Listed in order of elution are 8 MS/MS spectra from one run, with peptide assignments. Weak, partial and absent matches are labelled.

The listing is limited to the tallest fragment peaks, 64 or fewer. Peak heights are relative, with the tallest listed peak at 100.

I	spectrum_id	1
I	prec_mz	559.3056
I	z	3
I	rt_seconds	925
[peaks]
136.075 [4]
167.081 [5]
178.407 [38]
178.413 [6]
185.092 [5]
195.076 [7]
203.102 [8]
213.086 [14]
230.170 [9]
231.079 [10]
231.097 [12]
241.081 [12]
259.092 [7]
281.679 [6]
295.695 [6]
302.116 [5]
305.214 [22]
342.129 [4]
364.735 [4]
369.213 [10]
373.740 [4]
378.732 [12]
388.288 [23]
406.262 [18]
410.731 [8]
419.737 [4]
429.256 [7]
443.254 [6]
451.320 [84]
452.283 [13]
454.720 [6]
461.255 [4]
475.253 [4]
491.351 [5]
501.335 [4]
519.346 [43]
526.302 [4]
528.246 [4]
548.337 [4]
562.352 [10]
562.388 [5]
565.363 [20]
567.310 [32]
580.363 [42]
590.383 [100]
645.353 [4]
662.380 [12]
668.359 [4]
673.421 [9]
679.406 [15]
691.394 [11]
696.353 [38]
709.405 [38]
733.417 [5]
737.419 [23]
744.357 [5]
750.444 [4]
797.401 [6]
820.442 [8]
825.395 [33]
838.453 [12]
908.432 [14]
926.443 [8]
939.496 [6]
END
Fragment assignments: b3 (590.383); y1 (451.320); b2 (519.346); y2 (580.363); y3 (709.405); b4 (737.419); intact tag (305.214); b1 (406.262); internal-TE-H2O (213.086); prec(2+) (838.453); internal-EE-H2O (241.081); internal-TE (231.097); y3-H2O (691.394); y2-H2O (562.352); b4-CH4SO (673.421); internal-TE-CO (203.102); y4-H2O (820.442); internal-EE (259.092); y5 (939.496); y2-H2O(2+) (281.679); a2 (491.351); a3 (562.388); b2-H2O (501.335)
Peptide call: [TMTpro]-TLAM[Oxidation]TEEEK[TMTpro]
Est. probability: 99%
Calculated monoisotopic mass: 1674.8995 Da
Precursor error: -2.7 ppm
Protein's organism: Homo sapiens
Specificity: one end was not made by the enzyme
Order not shown by the fragments: T5-E6

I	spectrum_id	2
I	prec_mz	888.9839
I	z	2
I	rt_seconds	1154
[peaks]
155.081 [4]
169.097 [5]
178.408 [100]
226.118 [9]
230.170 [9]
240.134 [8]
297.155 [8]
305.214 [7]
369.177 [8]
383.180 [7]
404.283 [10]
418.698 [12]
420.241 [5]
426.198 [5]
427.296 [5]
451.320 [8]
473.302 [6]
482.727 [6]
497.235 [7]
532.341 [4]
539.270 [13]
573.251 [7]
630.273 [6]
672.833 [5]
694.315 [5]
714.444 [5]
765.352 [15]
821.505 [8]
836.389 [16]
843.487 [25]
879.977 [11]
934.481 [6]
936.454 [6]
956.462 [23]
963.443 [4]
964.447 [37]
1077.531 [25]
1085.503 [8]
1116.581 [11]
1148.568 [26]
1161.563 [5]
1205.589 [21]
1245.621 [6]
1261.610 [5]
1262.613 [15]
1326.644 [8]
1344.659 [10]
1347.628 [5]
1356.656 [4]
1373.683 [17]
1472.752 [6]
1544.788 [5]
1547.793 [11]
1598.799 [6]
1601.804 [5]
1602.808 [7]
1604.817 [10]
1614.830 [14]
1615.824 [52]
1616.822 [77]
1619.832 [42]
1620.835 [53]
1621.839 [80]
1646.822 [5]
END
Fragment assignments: b6 (956.462); y9 (1373.683); prec-H2O(2+) (879.977); y7 (1116.581); b1 (404.283); y4 (821.505); y1 (451.320); b9 (1326.644); b7 (1085.503); intact tag (305.214); y8 (1245.621); b2 (532.341); y9-NH3 (1356.656)
Peptide call: [TMTpro]-VQESADELQK[TMTpro] and a sodium ion in place of a proton (+21.982 Da), position not fixed by the fragments
Est. probability: 40%
Competing matches: something unlisted 60%

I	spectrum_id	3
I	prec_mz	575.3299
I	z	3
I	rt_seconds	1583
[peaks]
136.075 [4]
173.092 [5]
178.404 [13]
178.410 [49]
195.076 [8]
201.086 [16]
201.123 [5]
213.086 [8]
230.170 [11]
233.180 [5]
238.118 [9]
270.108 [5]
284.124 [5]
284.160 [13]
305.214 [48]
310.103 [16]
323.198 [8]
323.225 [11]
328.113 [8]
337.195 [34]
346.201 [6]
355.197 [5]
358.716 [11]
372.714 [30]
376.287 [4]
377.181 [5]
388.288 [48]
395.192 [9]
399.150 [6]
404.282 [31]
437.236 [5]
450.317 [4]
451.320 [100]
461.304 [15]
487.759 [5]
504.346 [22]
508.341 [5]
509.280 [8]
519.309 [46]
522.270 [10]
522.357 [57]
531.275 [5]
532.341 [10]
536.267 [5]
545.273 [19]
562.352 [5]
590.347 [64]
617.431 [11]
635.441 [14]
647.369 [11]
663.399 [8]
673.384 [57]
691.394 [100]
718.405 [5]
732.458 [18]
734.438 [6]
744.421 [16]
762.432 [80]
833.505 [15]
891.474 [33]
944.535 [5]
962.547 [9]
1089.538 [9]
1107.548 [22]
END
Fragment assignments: b4 (691.394); y1 (451.320); b5 (762.432); b3 (590.347); b4-H2O (673.384); y2 (522.357); intact tag (305.214); b2 (519.309); b6 (891.474); b1 (404.282); y2-H2O (504.346); y4 (732.458); b5-H2O (744.421); internal-AE (201.086); internal-ETD[Dehydrated]-H2O (310.103); y5 (833.505); y3 (635.441); y3-H2O (617.431); b8 (1089.538); y6 (962.547); a4 (663.399); internal-ETD[Dehydrated] (328.113); internal-AETD[Dehydrated] (399.150); a5 (734.438); y6-H2O (944.535); internal-AT (173.092); a3 (562.352); a1 (376.287)
Peptide call: [TMTpro]-VDATAETD[Dehydrated]LAK[TMTpro]
Est. probability: 75%
Competing matches: [TMTpro]-VDATAET[Dehydrated]DLAK[TMTpro] 15%
The peaks do not settle the modification site.
Protein's organism: Homo sapiens

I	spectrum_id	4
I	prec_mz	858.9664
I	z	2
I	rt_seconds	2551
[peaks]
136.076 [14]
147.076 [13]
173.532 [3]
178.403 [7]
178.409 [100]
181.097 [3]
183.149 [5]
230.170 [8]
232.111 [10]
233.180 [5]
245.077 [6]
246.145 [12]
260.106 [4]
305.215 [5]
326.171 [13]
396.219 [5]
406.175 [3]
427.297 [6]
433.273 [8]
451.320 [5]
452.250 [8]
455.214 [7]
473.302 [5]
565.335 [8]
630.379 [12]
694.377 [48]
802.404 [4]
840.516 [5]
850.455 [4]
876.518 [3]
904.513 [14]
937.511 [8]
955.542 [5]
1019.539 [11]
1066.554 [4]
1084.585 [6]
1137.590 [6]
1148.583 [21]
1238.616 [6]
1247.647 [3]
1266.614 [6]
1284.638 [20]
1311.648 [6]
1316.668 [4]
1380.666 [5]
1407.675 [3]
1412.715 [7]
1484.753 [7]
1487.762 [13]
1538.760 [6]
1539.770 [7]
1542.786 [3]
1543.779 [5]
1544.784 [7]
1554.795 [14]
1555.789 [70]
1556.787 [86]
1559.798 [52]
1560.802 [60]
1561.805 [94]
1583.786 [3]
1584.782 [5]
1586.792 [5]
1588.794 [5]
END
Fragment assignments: imm Y (136.076); b1 (433.273); y7 (1137.590); a8 (1238.616); b8 (1266.614); y1 (451.320); intact tag (305.215); prec-NH3(2+) (850.455); y6 (1066.554); b4 (802.404)
Peptide call: [TMTpro]-QFAEMYVAK[TMTpro] and a sodium ion in place of a proton (+21.982 Da), position not fixed by the fragments
Est. probability: 40%
Competing matches: something unlisted 60%

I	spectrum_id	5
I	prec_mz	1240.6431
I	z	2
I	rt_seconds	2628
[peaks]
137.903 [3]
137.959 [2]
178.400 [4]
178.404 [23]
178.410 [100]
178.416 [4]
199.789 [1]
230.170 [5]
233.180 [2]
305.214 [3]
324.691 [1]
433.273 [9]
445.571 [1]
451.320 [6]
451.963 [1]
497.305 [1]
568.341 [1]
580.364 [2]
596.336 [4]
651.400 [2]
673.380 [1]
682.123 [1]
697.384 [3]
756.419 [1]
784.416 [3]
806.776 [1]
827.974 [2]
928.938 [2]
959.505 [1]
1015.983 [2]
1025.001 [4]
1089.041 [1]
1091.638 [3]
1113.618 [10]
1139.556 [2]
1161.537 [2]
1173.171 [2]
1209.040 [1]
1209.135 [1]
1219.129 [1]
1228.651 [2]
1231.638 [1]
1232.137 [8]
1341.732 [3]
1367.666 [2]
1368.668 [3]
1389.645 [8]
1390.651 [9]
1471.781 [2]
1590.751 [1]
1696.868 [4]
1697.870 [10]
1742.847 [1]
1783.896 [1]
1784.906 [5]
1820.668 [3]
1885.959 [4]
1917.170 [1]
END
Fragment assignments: b9 isotope (1390.651); b1 (433.273); b9 (1389.645); prec-NH3(2+) (1232.137); y1 (451.320); y12 (1696.868); b2 (596.336); b4 (784.416); y7 (1091.638); intact tag (305.214); y9 (1341.732); b3 (697.384); y3 (651.400); y2 (580.364); y8 (1228.651); b7 (1139.556); y13 (1783.896); prec-H2O(2+) (1231.638); a2 (568.341); a4 (756.419)
Peptide call: [TMTpro]-QYTSPEEIDAQLQAEK[TMTpro], carrying a sodium ion in place of a proton (+21.982 Da) at an undetermined site
Est. probability: 90%
Protein's organism: Homo sapiens

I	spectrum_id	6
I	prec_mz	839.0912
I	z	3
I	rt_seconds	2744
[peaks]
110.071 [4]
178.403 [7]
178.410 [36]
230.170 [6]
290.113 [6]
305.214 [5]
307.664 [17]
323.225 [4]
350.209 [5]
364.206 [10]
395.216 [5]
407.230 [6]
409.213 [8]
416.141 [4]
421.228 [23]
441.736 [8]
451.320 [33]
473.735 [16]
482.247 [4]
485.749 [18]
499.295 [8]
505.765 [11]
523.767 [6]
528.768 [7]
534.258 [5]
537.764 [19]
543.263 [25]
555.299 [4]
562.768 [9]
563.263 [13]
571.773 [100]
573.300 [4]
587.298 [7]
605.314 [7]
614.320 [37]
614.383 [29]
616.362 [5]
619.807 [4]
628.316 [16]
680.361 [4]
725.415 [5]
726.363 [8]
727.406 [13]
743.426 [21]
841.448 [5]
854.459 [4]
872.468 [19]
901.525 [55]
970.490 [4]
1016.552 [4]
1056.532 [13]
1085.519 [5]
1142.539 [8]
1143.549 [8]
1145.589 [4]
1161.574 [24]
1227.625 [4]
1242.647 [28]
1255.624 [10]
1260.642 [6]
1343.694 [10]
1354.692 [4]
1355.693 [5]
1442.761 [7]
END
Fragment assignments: b8(2+) (571.773); b3 (614.320); y1 (451.320); y2 (614.383); b7(2+) (543.263); y6 (1161.574); b5(2+) (421.228); y3 (743.426); y4 (872.468); b6(2+) (485.749); b3(2+) (307.664); b9(2+) (628.316); b8-NH3(2+) (563.263); y5-H2O (1056.532); b4 (727.406); b4(2+) (364.206); b9 (1255.624); b8-H2O(2+) (562.768); b2 (499.295); b8 isotope (1143.549); b8 (1142.539); y5-H2O(2+) (528.768); y7 (1260.642); internal-SW[Oxidation] (290.113); b7 (1085.519); intact tag (305.214); b5 (841.448); b7-H2O(2+) (534.258); y3-H2O (725.415); b10 isotope (1355.693); imm H (110.071); y4-H2O (854.459); b6 (970.490); a9 (1227.625); b9-NH3(2+) (619.807); b10 (1354.692); internal-NEDG (416.141)
Peptide call: [TMTpro]-GHDLNEDGLVSW[Oxidation]EEYK[TMTpro]
Est. probability: 75%
Competing matches: something unlisted 25%

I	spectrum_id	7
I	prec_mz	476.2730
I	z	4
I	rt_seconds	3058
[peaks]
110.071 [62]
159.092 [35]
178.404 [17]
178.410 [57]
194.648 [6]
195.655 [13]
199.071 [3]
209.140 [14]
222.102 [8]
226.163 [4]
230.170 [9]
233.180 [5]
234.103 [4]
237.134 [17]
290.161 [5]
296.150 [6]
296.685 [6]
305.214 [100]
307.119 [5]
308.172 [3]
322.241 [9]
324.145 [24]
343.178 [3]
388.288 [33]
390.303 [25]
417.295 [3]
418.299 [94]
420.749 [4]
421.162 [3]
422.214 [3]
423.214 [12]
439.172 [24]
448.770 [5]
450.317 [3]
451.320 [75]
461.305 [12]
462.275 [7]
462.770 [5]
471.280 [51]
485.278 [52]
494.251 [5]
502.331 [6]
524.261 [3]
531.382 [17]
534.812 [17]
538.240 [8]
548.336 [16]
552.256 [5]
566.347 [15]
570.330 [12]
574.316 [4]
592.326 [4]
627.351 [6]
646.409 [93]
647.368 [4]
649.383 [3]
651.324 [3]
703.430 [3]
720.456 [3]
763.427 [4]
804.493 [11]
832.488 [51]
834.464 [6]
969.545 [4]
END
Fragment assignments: intact tag (305.214); b1 (418.299); b3 (646.409); y1 (451.320); imm H (110.071); b5(2+) (485.278); b4 (832.488); imm W (159.092); a1 (390.303); internal-DWH (439.172); internal-WH (324.145); b6(2+) (534.812); b2 (531.382); internal-HV (237.134); y2-H2O (548.336); y2 (566.347); internal-HV-CO (209.140); internal-WHV (423.214); b7(2+) (570.330); a4 (804.493); internal-DWHV (538.240); y5 (834.464); b8(2+) (627.351); internal-WH-CO (296.150); internal-LDWH (552.256); internal-WHVA (494.251); y4 (763.427); b5 (969.545); y1(2+) (226.163); internal-HVA (308.172); internal-HVAN (422.214); y3 (649.383); internal-T[Dehydrated]D (199.071)
Peptide call: [TMTpro]-ILDWHVANT[Dehydrated]DK[TMTpro]
Est. probability: 70%
Competing matches: [TMTpro]-ILDWHVANTD[Dehydrated]K[TMTpro] 15%
The peaks do not settle the modification site.
Protein's organism: Homo sapiens

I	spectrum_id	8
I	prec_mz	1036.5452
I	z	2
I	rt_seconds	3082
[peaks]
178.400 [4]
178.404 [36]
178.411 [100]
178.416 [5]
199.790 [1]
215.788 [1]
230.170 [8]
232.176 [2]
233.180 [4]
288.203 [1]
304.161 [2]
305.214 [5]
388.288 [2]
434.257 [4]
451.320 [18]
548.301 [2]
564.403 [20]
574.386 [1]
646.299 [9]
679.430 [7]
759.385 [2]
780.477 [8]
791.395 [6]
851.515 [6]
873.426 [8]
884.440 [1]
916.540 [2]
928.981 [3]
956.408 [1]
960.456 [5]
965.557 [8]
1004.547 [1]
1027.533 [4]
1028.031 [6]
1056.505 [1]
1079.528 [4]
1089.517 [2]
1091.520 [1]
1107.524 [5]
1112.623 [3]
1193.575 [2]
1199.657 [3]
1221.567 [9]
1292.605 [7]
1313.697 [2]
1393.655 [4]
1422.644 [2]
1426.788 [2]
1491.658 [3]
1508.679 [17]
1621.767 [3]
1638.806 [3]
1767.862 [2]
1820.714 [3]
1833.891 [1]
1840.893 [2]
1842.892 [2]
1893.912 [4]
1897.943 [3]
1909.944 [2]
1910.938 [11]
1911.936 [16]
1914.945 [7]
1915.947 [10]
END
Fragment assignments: y2 (564.403); y1 (451.320); b11 (1508.679); b8 (1221.567); b3 (646.299); b5 (873.426); y4 (780.477); y6 (965.557); y3 (679.430); b9 (1292.605); prec-NH3(2+) (1028.031); y5 (851.515); intact tag (305.214); b6 (960.456); b7 (1107.524); prec-H2O(2+) (1027.533); b10 (1393.655); b1 (434.257); a7 (1079.528); y7 (1112.623); b12 (1621.767); b11-NH3 (1491.658); y8 (1199.657); y7-NH3(2+) (548.301); b4 (759.385); b7-H2O (1089.517); y9 (1313.697); y10 (1426.788); a8 (1193.575)
Peptide call: [TMTpro]-ED[Dehydrated]DLNSFNATDLK[TMTpro]
Est. probability: 45%
Competing matches: [TMTpro]-EDD[Dehydrated]LNSFNATDLK[TMTpro] 45%
The peaks do not settle the modification site.
Protein's organism: Homo sapiens

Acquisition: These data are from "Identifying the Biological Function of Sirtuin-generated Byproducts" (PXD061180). In terms of species, the sample is from Homo sapiens. Sample conditions: strain: HCT116; material: cell lysate; extract: soluble fraction after 48-58 °C heat gradient; multiplexed treatments: water control, O-acetyl-ADP-ribose, ADP-ribose, nicotinamide, NAD, AMP (1 mM each). Enzymatic digestion was performed using trypsin. These are HCD spectra acquired on Orbitrap Fusion Lumos.